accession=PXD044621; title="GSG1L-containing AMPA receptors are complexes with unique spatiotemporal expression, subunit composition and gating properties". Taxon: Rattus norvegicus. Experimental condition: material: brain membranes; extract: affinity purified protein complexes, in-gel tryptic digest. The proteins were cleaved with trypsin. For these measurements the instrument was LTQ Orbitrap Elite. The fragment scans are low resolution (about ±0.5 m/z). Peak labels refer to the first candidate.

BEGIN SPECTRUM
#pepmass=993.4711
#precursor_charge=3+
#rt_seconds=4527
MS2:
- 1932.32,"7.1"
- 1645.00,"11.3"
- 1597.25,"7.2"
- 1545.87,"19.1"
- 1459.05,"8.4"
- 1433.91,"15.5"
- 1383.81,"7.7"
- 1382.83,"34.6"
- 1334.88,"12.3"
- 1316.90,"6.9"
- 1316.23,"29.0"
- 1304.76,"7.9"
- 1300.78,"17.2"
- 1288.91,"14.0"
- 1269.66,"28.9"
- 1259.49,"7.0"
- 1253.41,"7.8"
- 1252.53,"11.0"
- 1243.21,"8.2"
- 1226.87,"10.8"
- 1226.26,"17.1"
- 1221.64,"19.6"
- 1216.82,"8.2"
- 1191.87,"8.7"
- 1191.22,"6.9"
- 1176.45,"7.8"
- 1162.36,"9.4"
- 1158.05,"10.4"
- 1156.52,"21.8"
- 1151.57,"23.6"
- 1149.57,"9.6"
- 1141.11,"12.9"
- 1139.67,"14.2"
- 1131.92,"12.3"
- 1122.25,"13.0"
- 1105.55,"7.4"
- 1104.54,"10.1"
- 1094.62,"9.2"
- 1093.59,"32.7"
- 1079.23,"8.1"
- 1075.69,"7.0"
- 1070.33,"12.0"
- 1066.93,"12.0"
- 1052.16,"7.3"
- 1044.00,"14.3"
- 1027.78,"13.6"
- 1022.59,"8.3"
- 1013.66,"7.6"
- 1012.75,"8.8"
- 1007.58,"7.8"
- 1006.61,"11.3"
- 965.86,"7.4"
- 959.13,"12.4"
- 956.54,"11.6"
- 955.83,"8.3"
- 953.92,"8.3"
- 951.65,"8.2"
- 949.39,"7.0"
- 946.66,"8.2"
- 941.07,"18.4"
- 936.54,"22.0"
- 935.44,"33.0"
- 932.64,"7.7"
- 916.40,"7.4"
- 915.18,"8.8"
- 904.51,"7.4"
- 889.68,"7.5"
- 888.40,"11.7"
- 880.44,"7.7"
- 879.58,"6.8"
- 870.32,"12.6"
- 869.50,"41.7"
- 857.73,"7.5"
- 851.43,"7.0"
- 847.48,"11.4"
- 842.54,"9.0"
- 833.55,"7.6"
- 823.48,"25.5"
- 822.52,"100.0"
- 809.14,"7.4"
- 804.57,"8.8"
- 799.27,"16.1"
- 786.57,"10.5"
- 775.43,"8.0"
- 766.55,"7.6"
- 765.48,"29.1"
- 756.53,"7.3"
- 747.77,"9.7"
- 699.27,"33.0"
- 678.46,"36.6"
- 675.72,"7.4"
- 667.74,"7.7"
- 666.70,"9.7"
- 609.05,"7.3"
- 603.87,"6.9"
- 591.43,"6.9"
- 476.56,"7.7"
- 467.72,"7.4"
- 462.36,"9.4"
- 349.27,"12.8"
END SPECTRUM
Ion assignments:
y3	349.27
y4	462.36
y5	591.43
y6	678.46
y7	765.48
y8	822.52
y9	935.44
y10	1006.61
y11	1093.59
y12	1221.64
y13	1334.88
y14	1433.91
y15²⁺	799.27
b5	699.27
b6	756.53
b7	869.50
b10	1156.52
b11	1269.66
b12	1382.83
b13	1545.87
b14	1645.00
b15²⁺	879.58
b18²⁺	1022.59
b19²⁺	1079.23
b23²⁺	1259.49
y8-H2O	804.57
y11-H2O	1075.69
y22-H2O²⁺	1131.92
b7-H2O	851.43
b11-NH3	1252.53
b19-H2O²⁺	1070.33
y7 iso1	766.55
y8 iso1	823.48
b7 iso1	870.32
y9 iso1	936.54
y10 iso1	1007.58
y11 iso1	1094.62
b11-NH3 iso1	1253.41
b12 iso1	1383.81
Best match: M[+15.9949]REC[+47.9847]DGLTDALLYVIQSALGSSEIDSK, probable
Modified residues: oxidation on M1 and trioxidation on C4; Monoisotopic mass: 2977.3896 Da; Neutral mass: 2977.391 Da